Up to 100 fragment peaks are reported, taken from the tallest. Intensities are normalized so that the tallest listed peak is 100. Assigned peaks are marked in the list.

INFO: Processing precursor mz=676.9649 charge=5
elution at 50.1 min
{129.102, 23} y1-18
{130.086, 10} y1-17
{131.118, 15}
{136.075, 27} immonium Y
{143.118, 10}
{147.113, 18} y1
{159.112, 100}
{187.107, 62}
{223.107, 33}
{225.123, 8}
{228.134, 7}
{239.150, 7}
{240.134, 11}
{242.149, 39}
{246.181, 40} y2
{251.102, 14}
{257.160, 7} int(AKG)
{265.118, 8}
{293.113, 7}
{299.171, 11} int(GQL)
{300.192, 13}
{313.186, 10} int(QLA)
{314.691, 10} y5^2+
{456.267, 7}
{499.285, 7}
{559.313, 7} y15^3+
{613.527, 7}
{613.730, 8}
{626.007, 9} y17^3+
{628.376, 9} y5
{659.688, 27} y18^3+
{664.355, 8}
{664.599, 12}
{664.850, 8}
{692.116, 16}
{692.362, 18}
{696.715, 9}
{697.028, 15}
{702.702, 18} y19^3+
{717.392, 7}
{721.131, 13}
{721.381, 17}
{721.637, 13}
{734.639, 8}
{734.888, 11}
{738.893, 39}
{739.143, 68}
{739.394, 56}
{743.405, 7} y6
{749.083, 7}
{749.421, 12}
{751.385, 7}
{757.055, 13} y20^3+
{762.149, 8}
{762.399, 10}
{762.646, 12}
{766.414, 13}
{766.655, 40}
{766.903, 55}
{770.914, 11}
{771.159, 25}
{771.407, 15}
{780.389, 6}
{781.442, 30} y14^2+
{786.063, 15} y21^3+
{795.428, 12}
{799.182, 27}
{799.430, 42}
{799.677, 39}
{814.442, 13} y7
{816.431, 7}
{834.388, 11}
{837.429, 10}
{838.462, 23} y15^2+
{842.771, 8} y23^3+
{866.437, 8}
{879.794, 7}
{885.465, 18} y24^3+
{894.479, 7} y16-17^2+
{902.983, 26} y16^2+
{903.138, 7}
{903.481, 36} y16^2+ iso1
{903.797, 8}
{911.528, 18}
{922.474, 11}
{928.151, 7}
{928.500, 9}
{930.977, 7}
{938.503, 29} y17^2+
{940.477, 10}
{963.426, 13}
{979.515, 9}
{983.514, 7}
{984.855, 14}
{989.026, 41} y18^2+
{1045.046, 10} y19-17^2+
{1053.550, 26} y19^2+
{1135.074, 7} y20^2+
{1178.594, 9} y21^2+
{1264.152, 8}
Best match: ITAIKEAKGLSYETAENPRPVGQLADRPEVK, probability 99%
Mods: none
Chemical formula: C148H246N42O48
Monoisotopic mass: 3379.8100 Da
Mass error: -6.5 ppm
Explained intensity: 31%
Backbone bonds with an ion: 15 of 30
Protein: Reticulon-1 (RTN1, Q16799)
Protein positions: 357-387
Protein's organism: Homo sapiens
Measured neutral mass: 3379.788 Da
Residues the ladder does not order: I1-A7, G9-L10, P18-L24, R27-E29

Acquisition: Source organism: Homo sapiens. For these spectra the fragmentation method was HCD.